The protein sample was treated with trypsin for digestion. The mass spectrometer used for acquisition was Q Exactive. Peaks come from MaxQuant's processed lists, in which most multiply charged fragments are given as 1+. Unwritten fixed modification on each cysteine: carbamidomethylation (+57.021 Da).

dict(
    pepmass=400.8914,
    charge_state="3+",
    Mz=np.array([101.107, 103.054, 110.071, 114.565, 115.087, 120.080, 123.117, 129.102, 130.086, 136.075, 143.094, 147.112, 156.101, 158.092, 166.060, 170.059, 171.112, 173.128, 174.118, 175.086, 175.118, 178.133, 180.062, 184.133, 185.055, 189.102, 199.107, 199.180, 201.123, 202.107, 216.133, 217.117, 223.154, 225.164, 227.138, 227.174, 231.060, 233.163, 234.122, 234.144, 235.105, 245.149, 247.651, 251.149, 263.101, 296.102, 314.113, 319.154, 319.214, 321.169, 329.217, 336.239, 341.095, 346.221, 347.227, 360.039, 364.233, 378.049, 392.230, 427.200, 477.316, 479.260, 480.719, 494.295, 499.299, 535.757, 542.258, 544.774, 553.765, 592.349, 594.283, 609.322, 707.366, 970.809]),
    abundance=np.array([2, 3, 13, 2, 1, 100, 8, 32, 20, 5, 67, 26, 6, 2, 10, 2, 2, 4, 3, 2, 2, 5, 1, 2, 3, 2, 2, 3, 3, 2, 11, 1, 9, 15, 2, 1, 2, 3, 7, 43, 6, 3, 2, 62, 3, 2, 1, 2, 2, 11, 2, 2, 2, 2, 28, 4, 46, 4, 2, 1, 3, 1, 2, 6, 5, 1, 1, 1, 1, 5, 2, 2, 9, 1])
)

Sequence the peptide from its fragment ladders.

The precursor ion (m/z 400.8914, charge 3+) has a neutral mass of 1199.652 Da.

y series, read from the C-terminus, starting from water plus a proton (19.018):
y1 147.112: +128.094 = K
y2 234.144: +87.032 = S
y3 347.227: +113.083 = L/I
y4 494.295: +147.068 = F
y5 609.322: +115.027 = D
From the final y ion to the whole peptide (MH+): 591.34 = an unread stretch

Take a proton (1.007) as the start and read the b series from the N-terminus:
b2 251.149: +250.142 = maybe H + L/I; order not shown
b3 364.233: +113.084 = L/I
b4 477.316: +113.083 = L/I
b6 707.366: +230.050 = tentatively D + D

b 477.316 plus y 609.322 differs from the neutral mass plus two protons by 115.03 = D

The steps fix [gap 250.142]LLDDFLSK, where a mass stands for residues that they leave open. L is written for L/I.

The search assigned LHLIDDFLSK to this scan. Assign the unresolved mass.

LH weighs 250.143, for the gap of 250.142.
Total: 1199.655 Da calculated, 1199.652 Da from the precursor.

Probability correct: 99%
Peak annotations:
immonium K	101.107
immonium H	110.071
immonium F	120.080
y1-H2O	129.102
y1-NH3	130.086
y1	147.112
int(LS-CO)	173.128
y3 2+	174.118
int(LI-CO)	199.180
int(LS)	201.123
y2-H2O	216.133
y2-NH3	217.117
a2	223.154
int(LI)	227.174
int(DD)	231.060
y2	234.144
int(DF-CO)	235.105
y4 2+	247.651
b2	251.149
int(DF)	263.101
y3-H2O	329.217
a3	336.239
b3-H2O	346.221
y3	347.227
b3	364.233
b4	477.316
int(HLID)	479.260
y4	494.295
y5	609.322
b6	707.366